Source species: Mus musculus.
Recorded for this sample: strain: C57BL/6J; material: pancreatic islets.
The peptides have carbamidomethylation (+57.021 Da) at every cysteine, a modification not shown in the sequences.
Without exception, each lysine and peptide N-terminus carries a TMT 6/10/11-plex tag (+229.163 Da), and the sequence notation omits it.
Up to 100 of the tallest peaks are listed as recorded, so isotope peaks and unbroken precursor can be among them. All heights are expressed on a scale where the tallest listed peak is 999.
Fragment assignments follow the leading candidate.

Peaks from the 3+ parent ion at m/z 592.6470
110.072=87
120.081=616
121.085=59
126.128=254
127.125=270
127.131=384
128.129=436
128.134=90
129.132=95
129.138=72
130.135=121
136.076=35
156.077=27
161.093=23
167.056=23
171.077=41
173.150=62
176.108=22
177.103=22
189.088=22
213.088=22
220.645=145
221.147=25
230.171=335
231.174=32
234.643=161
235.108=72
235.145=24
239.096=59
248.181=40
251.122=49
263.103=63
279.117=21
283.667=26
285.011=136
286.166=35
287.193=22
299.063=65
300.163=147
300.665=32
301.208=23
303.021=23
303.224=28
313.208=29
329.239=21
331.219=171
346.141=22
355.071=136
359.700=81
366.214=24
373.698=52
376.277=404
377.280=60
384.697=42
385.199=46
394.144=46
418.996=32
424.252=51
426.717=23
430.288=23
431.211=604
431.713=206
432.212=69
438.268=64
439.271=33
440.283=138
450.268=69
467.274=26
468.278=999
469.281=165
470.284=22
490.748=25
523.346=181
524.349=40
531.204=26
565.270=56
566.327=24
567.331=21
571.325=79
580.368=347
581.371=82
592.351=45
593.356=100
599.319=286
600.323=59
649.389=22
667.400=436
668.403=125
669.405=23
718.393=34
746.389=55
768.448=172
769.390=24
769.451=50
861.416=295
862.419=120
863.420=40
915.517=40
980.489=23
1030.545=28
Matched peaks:
376.277: y(1)
523.346: y(2)
580.368: y(3)
667.400: y(4)
768.448: y(5)
915.517: y(6)
1030.545: y(7)
331.219: b(1)
468.278: b(2)
234.643: b(2)++
599.319: b(3)
300.163: b(3)++
746.389: b(4)
373.698: b(4)++
861.416: b(5)
431.211: b(5)++
649.389: y(4)-H2O
450.268: b(2)-H2O
303.224: a(1)
440.283: a(2)
571.325: a(3)
718.393: a(4)
161.093: int. TS-CO
171.077: int. TS-H2O
189.088: int. TS
235.108: int. FN(deam)-CO
251.122: int. MF-CO
263.103: int. FN(deam)
279.117: int. MF
394.144: int. MFN(deam)
531.204: int. HMFN(deam)
110.072: immonium H
120.081: immonium F
230.171: intact tag
126.128: tag reporter
127.125: tag reporter
127.131: tag reporter
128.129: tag reporter
128.134: tag reporter
129.132: tag reporter
129.138: tag reporter
130.135: tag reporter
121.085: immonium F iso1
231.174: intact tag iso1
235.145: b(2)++ iso1
300.665: b(3)++ iso1
377.280: y(1) iso1
431.713: b(5)++ iso1
432.212: b(5)++ iso2
469.281: b(2) iso1
470.284: b(2) iso2
524.349: y(2) iso1
581.371: y(3) iso1
600.323: b(3) iso1
668.403: y(4) iso1
669.405: y(4) iso2
769.451: y(5) iso1
862.419: b(5) iso1
863.420: b(5) iso2
Top hit: THMFN(deam)FTSGFK
Reliability: 0.99
Formula: C77[13C]8H124N16[15N]2O21S; Theoretical neutral mass: 1774.9118 Da; Mass error: +4.1 ppm; Cleavages seen: 10 of 10; Protein: Complement component C8 beta chain (C8b, Q8BH35); Protein's organism: Mus musculus; Precursor neutral mass: 1774.919 Da